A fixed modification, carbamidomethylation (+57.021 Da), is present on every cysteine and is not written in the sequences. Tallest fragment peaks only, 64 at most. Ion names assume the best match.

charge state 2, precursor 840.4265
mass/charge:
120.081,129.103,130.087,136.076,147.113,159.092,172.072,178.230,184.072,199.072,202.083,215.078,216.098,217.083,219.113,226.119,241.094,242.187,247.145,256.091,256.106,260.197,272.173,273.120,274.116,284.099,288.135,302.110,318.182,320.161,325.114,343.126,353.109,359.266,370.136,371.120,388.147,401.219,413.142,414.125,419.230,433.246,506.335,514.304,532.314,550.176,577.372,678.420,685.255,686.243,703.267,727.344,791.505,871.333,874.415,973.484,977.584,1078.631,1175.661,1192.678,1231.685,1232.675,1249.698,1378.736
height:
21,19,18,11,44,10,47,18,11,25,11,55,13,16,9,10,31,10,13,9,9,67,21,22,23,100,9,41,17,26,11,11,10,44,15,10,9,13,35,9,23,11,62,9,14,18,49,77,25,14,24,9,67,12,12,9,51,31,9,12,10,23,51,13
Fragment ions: immonium F 120.08 | y1-H2O 129.10 | y1-NH3 130.09 | y1 147.11 | immonium W 159.09 | internal GN 172.07 | internal NS-H2O 184.07 | internal SE-H2O 199.07 | internal NS 202.08 | b2 215.08 | internal NT 216.10 | internal SE 217.08 | internal AF 219.11 | y2-H2O 242.19 | internal FV 247.15 | y2 260.20 | internal GNT 273.12 | a3 274.12 | b3-H2O 284.10 | internal TW 288.14 | b3 302.11 | internal AFV 318.18 | internal TAF 320.16 | y3 359.27 | internal NSEG 388.15 | internal TWL 401.22 | b4-H2O 413.14 | b4-NH3 414.13 | internal TAFV 419.23 | internal LTAF 433.25 | y4 506.34 | y5 577.37 | y6 678.42 | b7-H2O 685.26 | b7-NH3 686.24 | b7 703.27 | y7 791.51 | b8-H2O 871.33 | y8 977.58 | y9 1078.63 | y10 1192.68 | y11-H2O 1231.69 | y11-NH3 1232.68 | y11 1249.70 | y12 1378.74
Call: (carb)-GNSEGNTWLTAFVLK, probability 85%
Modifications: carbamylation on the N-terminus | Elemental formula: C75H114N20O24 | Theoretical neutral mass: 1678.8315 Da | Share of listed intensity explained: 84% | Bond coverage: 13 of 14 | Protein's organism: Bos taurus | Order not shown by the fragments: G1-N2

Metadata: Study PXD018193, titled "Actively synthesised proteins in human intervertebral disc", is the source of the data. The sample is from Homo sapiens. Sample details: material: annulus fibrosus; clinical group: adolescent idiopathic scoliosis (young, non-degenerated); treatment: ex vivo explant culture with heavy arginine and lysine in hypoxia (1% oxygen); time: 7 days; medium: arginine- and lysine-free alpha-MEM with 10% dialysed FBS, Arg6 and Lys4. Protein cleavage by trypsin. MS/MS on Orbitrap Fusion Lumos, fragmentation by HCD.